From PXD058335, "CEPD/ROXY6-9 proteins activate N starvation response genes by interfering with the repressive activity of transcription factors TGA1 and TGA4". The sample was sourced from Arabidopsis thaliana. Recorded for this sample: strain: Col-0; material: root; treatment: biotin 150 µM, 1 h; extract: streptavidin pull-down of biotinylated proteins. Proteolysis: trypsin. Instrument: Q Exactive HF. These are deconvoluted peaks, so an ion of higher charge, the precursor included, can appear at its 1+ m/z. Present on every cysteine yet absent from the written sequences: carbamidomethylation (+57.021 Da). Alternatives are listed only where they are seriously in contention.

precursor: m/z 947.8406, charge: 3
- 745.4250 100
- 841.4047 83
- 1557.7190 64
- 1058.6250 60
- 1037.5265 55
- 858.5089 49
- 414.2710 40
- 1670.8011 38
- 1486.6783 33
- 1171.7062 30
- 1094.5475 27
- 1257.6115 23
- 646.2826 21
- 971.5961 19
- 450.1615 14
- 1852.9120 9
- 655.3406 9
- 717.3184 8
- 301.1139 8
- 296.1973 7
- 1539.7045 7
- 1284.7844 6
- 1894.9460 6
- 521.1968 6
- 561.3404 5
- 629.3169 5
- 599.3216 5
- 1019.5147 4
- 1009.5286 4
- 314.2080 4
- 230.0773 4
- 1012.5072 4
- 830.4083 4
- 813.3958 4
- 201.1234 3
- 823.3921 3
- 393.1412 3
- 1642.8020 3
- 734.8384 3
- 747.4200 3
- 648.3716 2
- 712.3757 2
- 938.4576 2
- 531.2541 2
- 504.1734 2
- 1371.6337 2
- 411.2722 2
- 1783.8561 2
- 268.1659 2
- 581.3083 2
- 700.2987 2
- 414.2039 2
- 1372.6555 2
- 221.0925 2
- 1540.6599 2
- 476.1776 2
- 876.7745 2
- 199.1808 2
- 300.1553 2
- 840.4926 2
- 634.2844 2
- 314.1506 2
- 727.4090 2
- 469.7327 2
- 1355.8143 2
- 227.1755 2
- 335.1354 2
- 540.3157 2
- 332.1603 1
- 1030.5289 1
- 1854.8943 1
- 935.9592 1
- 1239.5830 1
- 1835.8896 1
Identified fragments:
- y4, 414.27
- y5, 561.34
- y6, 648.37
- y7, 745.43
- y8, 858.51
- y9, 971.60
- y10, 1058.63
- y11, 1171.71
- y12, 1284.78
- b3, 411.27
- b4, 540.32
- b5, 655.34
- b7, 841.40
- b8, 938.46
- b8 2+, 469.73
- b9, 1037.53
- b10, 1094.55
- b11, 1257.61
- b13, 1486.68
- b14, 1557.72
- b15, 1670.80
- b17 2+, 935.96
- y7-H2O, 727.41
- y8-H2O, 840.49
- b7-H2O, 823.39
- b9-H2O, 1019.51
- b13-H2O 2+, 734.84
- b14-H2O, 1539.70
- b17-H2O, 1852.91
- a2, 227.18
- a9, 1009.53
- a15, 1642.80
- int IS, 201.12
- int GY, 221.09
- int ND, 230.08
- int PGI, 268.17
- int LIS-H2O, 296.20
- int DAL, 300.16
- int NDA, 301.11
- int PSF-H2O, 314.15
- int LIS, 314.21
- int PSF, 332.16
- int GYN, 335.14
- int YND, 393.14
- int GYND, 450.16
- int PVGYN, 531.25
- int PSFPGI, 599.32
- int PVGYND, 646.28
Candidate peptides: {"(fo)-ILREDGEPVGYNDALISILPSFPGIK": "75%"}
Precursor neutral mass: 2840.500 Da